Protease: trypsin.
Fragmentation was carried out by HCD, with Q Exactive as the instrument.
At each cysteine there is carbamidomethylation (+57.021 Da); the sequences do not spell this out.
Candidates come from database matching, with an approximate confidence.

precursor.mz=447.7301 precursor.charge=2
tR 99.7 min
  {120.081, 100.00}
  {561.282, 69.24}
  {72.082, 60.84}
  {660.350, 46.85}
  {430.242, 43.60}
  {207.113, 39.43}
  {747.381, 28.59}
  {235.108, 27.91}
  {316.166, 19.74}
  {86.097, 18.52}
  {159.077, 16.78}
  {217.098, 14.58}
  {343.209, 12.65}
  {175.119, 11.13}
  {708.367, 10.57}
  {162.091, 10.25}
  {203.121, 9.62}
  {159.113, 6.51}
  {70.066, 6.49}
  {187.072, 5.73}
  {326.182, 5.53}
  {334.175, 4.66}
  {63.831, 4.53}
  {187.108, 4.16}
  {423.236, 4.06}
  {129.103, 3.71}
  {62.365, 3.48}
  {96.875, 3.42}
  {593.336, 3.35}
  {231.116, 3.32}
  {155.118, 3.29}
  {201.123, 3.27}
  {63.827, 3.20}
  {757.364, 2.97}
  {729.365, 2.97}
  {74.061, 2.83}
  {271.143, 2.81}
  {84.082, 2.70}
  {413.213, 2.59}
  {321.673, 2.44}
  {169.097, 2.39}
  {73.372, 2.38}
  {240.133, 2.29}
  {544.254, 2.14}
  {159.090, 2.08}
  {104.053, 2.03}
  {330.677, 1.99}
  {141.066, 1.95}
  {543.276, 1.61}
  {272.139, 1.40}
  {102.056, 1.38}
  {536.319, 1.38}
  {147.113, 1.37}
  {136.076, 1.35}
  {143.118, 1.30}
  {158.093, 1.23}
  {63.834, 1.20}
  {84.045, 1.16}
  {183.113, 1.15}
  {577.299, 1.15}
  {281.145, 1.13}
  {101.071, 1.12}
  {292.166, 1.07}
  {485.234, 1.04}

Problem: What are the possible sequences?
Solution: FSVMSPAR (confidence 99%)

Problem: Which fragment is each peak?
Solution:
- y1, 175.119
- y3, 343.209
- y4, 430.242
- y5, 561.282
- y5^2, 281.145
- y6, 660.350
- y6^2, 330.677
- y7, 747.381
- b2, 235.108
- b3, 334.175
- y1-NH3, 158.093
- y3-NH3, 326.182
- y4-NH3, 413.213
- y5-H2O, 543.276
- y5-NH3, 544.254
- y5-H2O^2, 272.139
- y6-H2O^2, 321.673
- y7-H2O, 729.365
- b2-H2O, 217.098
- b3-H2O, 316.166
- a2, 207.113
- int. SV-CO, 159.113
- int. PA, 169.097
- int. SV, 187.108
- int. VM-CO, 203.121
- int. VM, 231.116
- imm P, 70.066
- imm V, 72.082
- imm M, 104.053
- imm F, 120.081

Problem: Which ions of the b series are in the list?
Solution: b2 and b3.

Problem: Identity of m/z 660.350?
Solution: That peak, m/z 660.350, is y6: the last 6 residues (VMSPAR), charge 1+.

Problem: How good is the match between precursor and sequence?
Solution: Theory gives m/z 447.7287; the error is then +3.0 ppm.

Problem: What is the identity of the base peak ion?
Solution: m/z 120.081 is due to imm F, that is, the immonium ion of phenylalanine.